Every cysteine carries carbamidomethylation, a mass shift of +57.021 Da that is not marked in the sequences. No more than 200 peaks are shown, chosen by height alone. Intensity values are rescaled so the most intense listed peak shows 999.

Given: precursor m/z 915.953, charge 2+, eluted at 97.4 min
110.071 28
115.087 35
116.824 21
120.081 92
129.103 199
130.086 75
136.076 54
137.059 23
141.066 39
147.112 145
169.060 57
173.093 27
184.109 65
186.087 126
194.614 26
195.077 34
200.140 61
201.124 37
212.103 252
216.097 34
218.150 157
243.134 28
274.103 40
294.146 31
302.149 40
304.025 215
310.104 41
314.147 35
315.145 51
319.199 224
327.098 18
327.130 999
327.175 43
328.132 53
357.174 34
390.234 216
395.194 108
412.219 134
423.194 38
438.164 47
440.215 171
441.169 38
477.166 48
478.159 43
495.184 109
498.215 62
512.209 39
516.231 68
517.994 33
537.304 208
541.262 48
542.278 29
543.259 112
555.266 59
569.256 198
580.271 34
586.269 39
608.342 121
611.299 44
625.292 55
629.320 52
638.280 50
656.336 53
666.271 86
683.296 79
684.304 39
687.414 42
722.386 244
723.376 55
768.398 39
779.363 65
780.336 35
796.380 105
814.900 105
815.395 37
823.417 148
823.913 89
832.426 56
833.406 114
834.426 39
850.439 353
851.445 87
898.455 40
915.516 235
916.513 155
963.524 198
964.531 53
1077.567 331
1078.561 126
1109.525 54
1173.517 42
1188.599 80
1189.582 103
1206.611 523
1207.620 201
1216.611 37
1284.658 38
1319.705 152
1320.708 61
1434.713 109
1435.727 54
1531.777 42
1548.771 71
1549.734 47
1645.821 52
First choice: ANPNDIENLQNAFATAK (confidence 0.99)
Intensity explained: 71%
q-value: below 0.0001
Protein match: C4-dicarboxylate transporter DcuA (HCBAA847_2141, A0AAI8QHT3)
Organism: Helicobacter cinaedi
Precursor neutral mass: 1829.891 Da
Order not fixed by the main ion series: A1-N2
Identified fragments:
120.08 → F immonium
129.10 → y1-H2O
130.09 → y1-NH3
147.11 → y1
169.06 → b2-NH3
173.09 → int. AT
184.11 → int. NP-CO
186.09 → b2
200.14 → y2-H2O
201.12 → y2-NH3
212.10 → int. NP
218.15 → y2
243.13 → int. IE
314.15 → int. QNA
319.20 → y3
327.13 → int. PND
328.13 → int. PND iso1
357.17 → int. IEN
390.23 → y4
440.22 → int. PNDI
495.18 → b5-NH3
512.21 → b5
537.30 → y5
569.26 → int. PNDIE
608.34 → y6
625.29 → b6
683.30 → int. PNDIEN
684.30 → int. PNDIEN iso1
722.39 → y7
814.90 → y15-NH3++
815.40 → y15-NH3++ iso1
823.42 → y15++
823.91 → y15++ iso1
832.43 → y8-H2O
833.41 → y8-NH3
850.44 → y8
851.45 → y8 iso1
963.52 → y9
964.53 → y9 iso1
1077.57 → y10
1078.56 → y10 iso1
1109.53 → b10
1188.60 → y11-H2O
1189.58 → y11-NH3
1206.61 → y11
1207.62 → y11 iso1
1319.71 → y12
1320.71 → y12 iso1
1434.71 → y13
1435.73 → y13 iso1
1548.77 → y14
1645.82 → y15

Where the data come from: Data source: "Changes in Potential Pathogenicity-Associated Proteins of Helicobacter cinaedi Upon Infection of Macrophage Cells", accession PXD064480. Species of origin: Helicobacter cinaedi CCUG 18818 = ATCC BAA-847. Recorded for this sample: strain: ATCC BAA-847. Protein cleavage by trypsin. The mass spectrometer was Q Exactive HF.